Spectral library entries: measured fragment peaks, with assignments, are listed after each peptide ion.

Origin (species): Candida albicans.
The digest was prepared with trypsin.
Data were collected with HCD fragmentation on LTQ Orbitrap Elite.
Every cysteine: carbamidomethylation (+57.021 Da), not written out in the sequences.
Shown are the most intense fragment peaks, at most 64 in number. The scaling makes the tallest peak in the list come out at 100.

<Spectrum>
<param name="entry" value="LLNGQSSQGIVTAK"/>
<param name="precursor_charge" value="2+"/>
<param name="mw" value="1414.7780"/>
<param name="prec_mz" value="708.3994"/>
<mz>858.436 960.480 849.447 199.182 363.201 358.163 977.506 662.317 790.373 959.487 215.140 890.493 243.135 319.200 889.439 661.332 227.177 329.147 762.414 691.377 175.120 200.104 418.268 1090.593 588.376 129.103 101.072 1173.587 1189.625 147.113 345.143 327.133 803.466 1075.577 129.067 316.153 710.367 427.184 590.327 155.082 429.237 317.195 430.234 218.151 197.129 478.228 201.088 187.109 169.134 258.110 262.152 414.239 298.141 300.133 242.152 172.073 301.152 458.228 254.151 203.104 201.124 1058.557 102.056 272.162</mz>
<h>100 71 63 50 49 47 46 44 38 36 29 28 27 26 26 25 24 23 23 22 20 19 19 18 16 16 15 15 15 14 14 13 13 13 13 13 12 11 11 11 11 11 11 10 10 10 10 10 10 9 9 9 9 8 8 8 8 8 7 7 7 7 7 7</h>
<assignment>"" "" "" "a2" "" "" "" "" "" "" "" "y9" "" "y3" "" "" "b2" "" "" "" "" "" "y4" "" "y6" "y1-18" "immonium Q" "" "y12" "y1" "" "" "y8" "y11" "" "" "" "" "" "" "" "" "" "y2" "" "" "" "" "" "" "" "" "" "" "" "" "" "" "" "" "y2-17" "y11-17" "" ""</assignment>
</Spectrum>
Estimated probability: 99%

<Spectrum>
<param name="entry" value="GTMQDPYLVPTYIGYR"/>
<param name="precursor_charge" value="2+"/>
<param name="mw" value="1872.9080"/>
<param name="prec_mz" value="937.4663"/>
<mz>869.456 1341.729 104.054 968.526 374.210 261.126 1081.609 375.136 272.108 244.093 1456.753 260.108 233.130 395.206 1244.678 136.077 175.120 515.195 376.147 358.109 533.209 101.072 307.144 473.281 489.238 149.074 362.174 852.430 906.409 671.354 445.286 508.293 159.077 418.176 487.186 274.105 227.067 1005.476 385.137 226.084 344.163 498.171 149.085 516.189 367.127 588.309 793.327 149.196 400.168 475.263 1585.807 131.082 290.119 289.134 532.279 1584.816 324.121 198.088 851.452 951.504 1567.776 447.265 514.270 107.616</mz>
<h>100 79 37 32 19 17 17 17 16 14 13 13 12 9 8 8 7 7 6 6 5 5 5 5 5 5 4 4 4 4 4 4 3 3 3 3 3 3 3 3 3 3 3 3 3 3 3 3 3 3 2 2 2 2 2 2 2 2 2 2 2 2 2 2</h>
<assignment>"y7" "y11" "immonium M" "y8" "int PYL" "int PY" "y9" "int MQD" "b3-18" "int QD" "y12" "int MQ" "int PY-28" "y3" "y10" "immonium Y" "y1" "b5-18" "" "" "b5" "immonium Q" "" "int PYLV" "int DPYL" "" "int PTY" "y7-17" "b8" "y5" "" "y4" "b2" "b4" "" "" "" "b9" "" "" "int PTY-18" "" "" "" "" "" "b7" "" "b4-18" "" "y13+i" "a2" "b3" "" "int PTYIG" "y13" "" "" "y7-18" "y8-17" "y13-17" "" "" ""</assignment>
</Spectrum>
Estimated probability: 99%

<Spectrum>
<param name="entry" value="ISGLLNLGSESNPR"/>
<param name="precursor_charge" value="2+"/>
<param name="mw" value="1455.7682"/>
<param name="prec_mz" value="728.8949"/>
<mz>746.347 973.475 258.146 101.072 1086.557 129.103 240.136 159.092 297.121 830.469 859.430 343.236 218.151 371.231 959.507 314.147 186.089 147.114 317.220 759.431 201.125 120.082 1145.586 272.173 483.202 168.078 347.173 473.249 200.141 255.146 689.314 720.864 401.168 1011.420 581.337 130.087 297.192 455.206 110.072 191.119 228.135 143.119 468.249 226.119 169.062 580.348 183.114 219.114 438.180 296.136 688.391 102.056 1256.659 430.305 316.130 173.130 598.361 956.445 1141.589 330.130 559.345 440.251 129.067 553.337</mz>
<h>100 76 65 49 47 45 41 40 39 39 38 33 31 28 28 27 24 23 22 21 19 16 16 16 15 14 14 14 14 13 13 13 13 13 12 12 12 12 12 12 12 11 11 11 11 11 11 11 10 10 10 10 10 10 10 9 9 8 8 8 8 8 7 7</h>
<assignment>"y7" "y9" "b3" "" "y10" "" "b3-18" "" "" "" "y8" "a4" "" "b4" "" "" "" "" "" "" "b2" "" "" "y2" "" "" "" "y4" "int LN-28" "y2-17" "" "" "" "" "b6-17" "" "" "" "" "" "int LN" "" "" "" "" "b6-18" "b2-18" "" "" "" "" "immonium E" "y12" "" "" "a2" "b6" "y9-17" "" "" "" "" "" ""</assignment>
</Spectrum>
Estimated probability: 99%

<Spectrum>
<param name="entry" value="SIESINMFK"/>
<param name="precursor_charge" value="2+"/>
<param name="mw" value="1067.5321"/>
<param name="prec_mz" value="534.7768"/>
<mz>173.129 671.351 120.082 284.198 129.103 110.072 215.140 187.145 147.114 201.125 251.151 402.248 423.201 223.157 175.120 136.076 171.114 868.427 773.419 185.166 158.093 130.087 186.088 320.162 213.161 155.082 294.182 199.182 805.460 886.505 336.179 263.141 739.384 239.176 104.054 299.063 228.135 274.188 508.292 315.168 128.108 539.266 644.379 102.056 421.257 143.118 631.344 299.173 127.087 574.299 425.223 132.081 272.163 141.067 244.166 369.288 157.134 203.122 654.328 223.110 166.087 101.072 157.098 784.437</mz>
<h>100 62 58 31 27 27 22 20 19 19 18 17 17 17 16 15 15 13 13 12 11 11 11 10 10 9 9 9 8 8 8 8 7 7 7 7 7 7 7 6 6 6 6 6 6 6 5 5 5 5 5 4 4 4 4 4 4 4 4 4 4 4 4 4</h>
<assignment>"a2" "" "immonium F" "" "y1-18" "" "" "" "y1" "b2" "" "" "" "" "" "" "" "y7" "" "" "" "y1-17" "" "" "" "" "y2" "" "" "" "" "" "y6" "" "immonium M" "" "" "" "" "int SIN" "" "y4" "" "immonium E" "" "" "" "" "" "" "y3" "" "" "" "" "" "" "" "" "" "" "" "" ""</assignment>
</Spectrum>
Estimated probability: 99%

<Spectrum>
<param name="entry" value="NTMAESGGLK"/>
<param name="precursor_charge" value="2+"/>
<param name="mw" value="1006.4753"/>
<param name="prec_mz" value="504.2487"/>
<mz>110.072 129.103 661.355 147.114 188.104 234.146 792.396 130.087 461.273 216.100 204.135 171.077 143.082 317.220 104.054 590.318 324.145 674.320 129.067 351.179 397.212 374.240 175.120 198.089 159.078 537.262 323.184 157.098 216.134 646.325 237.137 120.082 337.664 333.216 941.400 656.360 509.265 260.198 470.279 205.102 423.218 136.076 323.666 385.221 239.116 186.124 373.201 254.115 903.430 126.056 329.129 201.089 745.395 773.388 284.171 819.391 585.338 209.143 215.086 299.063 572.307 269.060 101.072 226.156</mz>
<h>100 91 78 63 51 48 46 42 38 35 34 34 33 28 27 24 21 20 19 17 17 17 16 16 16 15 15 14 14 14 13 13 12 11 11 11 11 10 10 10 9 9 9 9 9 9 9 8 8 8 8 8 8 7 7 7 7 7 7 7 7 7 7 7</h>
<assignment>"" "y1-18" "y7" "y1" "a2" "" "y8" "y1-17" "y5" "b2" "" "" "" "y3" "immonium M" "y6" "" "" "" "" "" "y4" "" "b2-18" "" "" "" "" "" "" "" "" "" "" "" "" "" "y2" "" "" "" "" "" "" "" "" "" "" "" "" "b3-18" "" "" "" "" "" "" "" "" "" "y6-18" "" "" ""</assignment>
</Spectrum>
Estimated probability: 99%